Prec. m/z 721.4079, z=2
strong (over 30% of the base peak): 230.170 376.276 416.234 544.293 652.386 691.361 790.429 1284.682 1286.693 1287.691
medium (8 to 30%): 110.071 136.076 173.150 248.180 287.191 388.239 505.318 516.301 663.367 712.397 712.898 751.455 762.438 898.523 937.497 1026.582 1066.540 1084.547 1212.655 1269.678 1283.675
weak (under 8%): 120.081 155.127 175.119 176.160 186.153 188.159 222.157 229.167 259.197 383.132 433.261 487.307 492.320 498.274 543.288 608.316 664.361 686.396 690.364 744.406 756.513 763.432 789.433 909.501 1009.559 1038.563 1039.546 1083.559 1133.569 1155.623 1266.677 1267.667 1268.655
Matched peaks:
376.276: y(1) +K[+229.1629]
505.318: y(2) +E
652.386: y(3) +F
751.455: y(4) +V
898.523: y(5) +F
1026.582: y(6) +Q
1155.623: y(7) +E
287.191: b(1) +[+229.1629]-G
416.234: b(2) +E
544.293: b(3) +Q
691.361: b(4) +F
790.429: b(5) +V
937.497: b(6) +F
1066.540: b(7) +E
487.307: y(2)-H2O
1009.559: y(6)-NH3
259.197: a(1)
388.239: a(2)
516.301: a(3)
663.367: a(4)
762.438: a(5)
909.501: a(6)
712.397: precursor-H2O++
712.898: precursor-NH3++
120.081: imm. F
230.170: intact tag
Rank 1: [+229.1629]-GEQFVFEK[+229.1629] (0.99)
Explained intensity: 64%
Cleavages seen: 7 of 7
Source protein: Beta-crystallin B2 (CRYBB2, P43320)
Organism: Homo sapiens
Neutral mass: 1440.801 Da
Order not shown by the fragments: none

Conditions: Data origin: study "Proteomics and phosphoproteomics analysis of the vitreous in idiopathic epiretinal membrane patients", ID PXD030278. Organism: Homo sapiens. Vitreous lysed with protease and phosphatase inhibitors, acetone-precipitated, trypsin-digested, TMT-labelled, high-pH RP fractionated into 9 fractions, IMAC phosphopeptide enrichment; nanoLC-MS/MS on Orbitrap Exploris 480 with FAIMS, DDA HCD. Recorded for this sample: material: vitreous humor. The digesting enzyme was trypsin. MS/MS on Orbitrap Exploris 480, fragmentation by HCD.